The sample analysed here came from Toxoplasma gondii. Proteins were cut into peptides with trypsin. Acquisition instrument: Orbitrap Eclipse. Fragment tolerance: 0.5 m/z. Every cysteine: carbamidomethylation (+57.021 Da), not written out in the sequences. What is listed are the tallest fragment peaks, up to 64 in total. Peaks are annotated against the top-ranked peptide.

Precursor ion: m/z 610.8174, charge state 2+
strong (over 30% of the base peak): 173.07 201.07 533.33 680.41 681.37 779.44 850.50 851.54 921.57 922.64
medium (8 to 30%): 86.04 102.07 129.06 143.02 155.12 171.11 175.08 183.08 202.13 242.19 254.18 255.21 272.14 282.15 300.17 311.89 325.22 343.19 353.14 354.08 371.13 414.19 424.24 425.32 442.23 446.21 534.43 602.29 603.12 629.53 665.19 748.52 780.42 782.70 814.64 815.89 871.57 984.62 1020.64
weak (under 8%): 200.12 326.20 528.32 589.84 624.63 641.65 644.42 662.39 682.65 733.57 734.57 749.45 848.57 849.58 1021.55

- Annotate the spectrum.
  175.08 y1 +R
446.21 y4 +SSP
533.33 y5 +S
680.41 y6 +F
779.44 y7 +V
850.50 y8 +A
921.57 y9 +A
1020.64 y10 +V
201.07 b2 +EA
300.17 b3 +V
371.13 b4 +A
442.23 b5 +A
254.18 y2-H2O
255.21 y2-NH3
662.39 y6-H2O
183.08 b2-H2O
282.15 b3-H2O
353.14 b4-H2O
424.24 b5-H2O
102.07 a1
173.07 a2
343.19 a4
414.19 a5
272.14 a3 or y2
534.43 y5 isotope
681.37 y6 isotope
780.42 y7 isotope
851.54 y8 isotope
922.64 y9 isotope
1021.55 y10 isotope

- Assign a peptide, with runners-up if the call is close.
  - EAVAAVFSSSPR | 0.99

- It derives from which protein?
  Adaptin n terminal region domain-containing protein (TGME49_221940, S8GJK1), residues 821 to 832.